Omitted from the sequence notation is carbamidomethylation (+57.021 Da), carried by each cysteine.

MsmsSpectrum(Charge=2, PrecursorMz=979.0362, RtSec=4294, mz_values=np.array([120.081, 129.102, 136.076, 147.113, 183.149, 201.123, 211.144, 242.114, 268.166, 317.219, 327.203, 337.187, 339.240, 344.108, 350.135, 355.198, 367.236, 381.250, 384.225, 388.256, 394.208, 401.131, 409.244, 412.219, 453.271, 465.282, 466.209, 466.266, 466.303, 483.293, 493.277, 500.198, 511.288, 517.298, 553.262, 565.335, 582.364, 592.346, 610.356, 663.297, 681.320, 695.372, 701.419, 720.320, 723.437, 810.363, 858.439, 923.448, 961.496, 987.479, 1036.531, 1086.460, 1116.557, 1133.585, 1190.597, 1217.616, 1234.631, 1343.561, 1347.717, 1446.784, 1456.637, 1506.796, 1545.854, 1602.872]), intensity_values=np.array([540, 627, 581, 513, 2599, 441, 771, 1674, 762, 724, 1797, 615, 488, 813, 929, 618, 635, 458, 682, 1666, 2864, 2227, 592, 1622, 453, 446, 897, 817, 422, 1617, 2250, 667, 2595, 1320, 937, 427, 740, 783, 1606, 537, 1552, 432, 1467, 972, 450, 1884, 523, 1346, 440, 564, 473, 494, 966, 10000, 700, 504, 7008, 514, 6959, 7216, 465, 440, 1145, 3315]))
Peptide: SGPIGVVITPLLEQNYEK [99%]
Modifications: none
Chemical formula: C89H145N21O28
Monoisotopic mass: 1956.0568 Da
Precursor mass error: +0.5 ppm
Explained intensity: 78%
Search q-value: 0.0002
Termini: one end was not made by the enzyme
Stretches of unproven order: S1-P3, N15-E17
What each peak is: 129.10 [y_1-18]; 136.08 [Imm-Y]; 147.11 [y_1]; 183.15 [int(PI-28)]; 211.14 [int(PI)]; 242.11 [b_3]; 268.17 [int(GPI)]; 327.20 [a_4]; 337.19 [b_4-18]; 355.20 [b_4]; 367.24 [int(PIGV)]; 384.23 [a_5]; 394.21 [b_5-18]; 412.22 [b_5]; 453.27 [int(PLLE)]; 466.30 [int(PIGVV)]; 483.29 [a_6]; 493.28 [b_6-18]; 511.29 [b_6]; 553.26 [y_4]; 582.36 [a_7]; 592.35 [b_7-18]; 610.36 [b_7]; 681.32 [y_5]; 695.37 [int(PLLEQN)]; 723.44 [b_8]; 810.36 [y_6]; 923.45 [y_7]; 1036.53 [y_8]; 1116.56 [y_9-17]; 1133.59 [y_9]; 1217.62 [y_10-17]; 1234.63 [y_10]; 1347.72 [y_11]; 1446.78 [y_12]; 1545.85 [y_13]; 1602.87 [y_14]

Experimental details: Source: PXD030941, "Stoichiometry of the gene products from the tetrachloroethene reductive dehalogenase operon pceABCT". Enzymatic digestion was performed using trypsin. The mass spectrometer was Orbitrap Exploris 480.